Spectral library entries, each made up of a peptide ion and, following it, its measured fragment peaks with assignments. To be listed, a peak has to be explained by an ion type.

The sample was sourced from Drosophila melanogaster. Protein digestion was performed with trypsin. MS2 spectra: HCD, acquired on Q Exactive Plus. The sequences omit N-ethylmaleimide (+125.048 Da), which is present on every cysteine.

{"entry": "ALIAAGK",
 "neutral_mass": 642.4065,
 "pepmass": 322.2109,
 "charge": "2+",
 "peakList": {"84.08": [6, "imm(K-NH3)"], "86.10": [100, "imm(L/I)"], "115.09": [1, "internal AA-CO"], "129.10": [9, "y1-H2O"], "130.09": [3, "y1-NH3"], "143.08": [1, "internal AA"], "147.11": [8, "y1"], "157.13": [85, "a2"], "185.13": [41, "b2"], "186.12": [4, "y2-H2O"], "199.18": [4, "internal LI-CO"], "204.13": [16, "y2"], "227.18": [2, "internal LI"], "230.15": [9, "y5++"], "256.17": [2, "internal IAA"], "275.17": [22, "y3"], "286.69": [2, "y6++"], "298.21": [3, "b3"], "313.19": [2, "internal IAAG"], "346.21": [35, "y4"], "459.29": [52, "y5"], "572.38": [3, "y6"]}}
Assignment confidence: very high

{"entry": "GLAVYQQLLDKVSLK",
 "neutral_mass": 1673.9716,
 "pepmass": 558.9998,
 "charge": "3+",
 "peakList": {"129.10": [15, "y1-H2O"], "130.09": [8, "y1-NH3"], "136.08": [33, "imm(Y)"], "143.12": [100, "a2"], "147.11": [12, "y1"], "157.13": [6, "internal LA-CO"], "171.11": [56, "b2"], "185.13": [12, "internal LA"], "199.18": [18, "internal LL-CO"], "201.12": [9, "internal SL"], "215.14": [10, "y4-NH3++"], "227.18": [10, "internal LL"], "242.15": [29, "b3"], "260.20": [6, "y2"], "292.13": [10, "internal YQ"], "347.23": [7, "y3"], "420.19": [5, "internal YQQ"], "574.39": [9, "y5"], "577.35": [8, "y10-H2O++"], "577.85": [10, "y10-NH3++"], "586.36": [8, "y10++"], "667.89": [52, "y11++"], "689.42": [5, "y6"], "717.42": [22, "y12++"], "752.94": [48, "y13++"], "802.51": [10, "y7"], "915.59": [8, "y8"], "1043.65": [8, "y9"]}}
Assignment confidence: very high

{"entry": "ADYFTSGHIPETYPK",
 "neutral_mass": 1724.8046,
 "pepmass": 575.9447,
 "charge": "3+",
 "peakList": {"120.08": [32, "imm(F)"], "129.10": [19, "y1-H2O"], "136.08": [100, "imm(Y)"], "147.11": [8, "y1"], "159.08": [24, "a2"], "187.07": [20, "b2"], "211.14": [11, "internal IP"], "226.16": [8, "y2-H2O"], "244.17": [35, "y2"], "265.12": [8, "internal TY"], "350.14": [9, "b3"], "383.17": [6, "internal TSGH"], "508.28": [6, "y4"], "564.79": [11, "y10++"], "615.31": [43, "y11++"], "679.84": [7, "y12-H2O++"], "688.85": [32, "y12++"], "734.37": [48, "y6"], "770.38": [22, "y13++"], "827.89": [8, "y14++"], "847.46": [10, "y7"]}}
Assignment confidence: very high

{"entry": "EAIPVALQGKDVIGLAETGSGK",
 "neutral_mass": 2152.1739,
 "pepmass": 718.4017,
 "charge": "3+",
 "peakList": {"157.13": [3, "internal AI-CO"], "169.13": [9, "internal PV-CO"], "171.11": [3, "internal VA"], "173.09": [10, "a2"], "183.08": [8, "b2-H2O"], "185.13": [4, "internal AI"], "185.17": [7, "internal VI-CO"], "197.13": [7, "internal PV"], "201.09": [42, "b2"], "213.16": [3, "internal VI"], "268.17": [14, "internal PVA"], "296.16": [3, "b3-H2O"], "314.17": [9, "b3"], "348.19": [5, "y4"], "381.25": [5, "internal AIPV"], "449.24": [7, "y5"], "492.28": [3, "b5-H2O"], "509.31": [6, "internal PVALQ"], "578.28": [11, "y6"], "614.01": [15, "y19+++"], "649.32": [22, "y7"], "666.36": [3, "y14++"], "721.88": [3, "y15-NH3++"], "730.39": [4, "y15++"], "762.40": [8, "y8"], "786.93": [7, "y16++"], "819.42": [41, "y9"], "822.45": [21, "y17++"], "871.99": [5, "y18++"], "911.51": [4, "y19-H2O++"], "912.01": [5, "y19-H2O++ M+1"], "920.51": [100, "y19++"], "932.51": [13, "y10"], "977.05": [4, "y20++"], "1031.58": [3, "y11"], "1104.61": [5, "b11-H2O"], "1146.60": [4, "y12"], "1203.68": [4, "b12-H2O"], "1221.68": [3, "b12"], "1331.72": [5, "y14"]}}
Assignment confidence: very high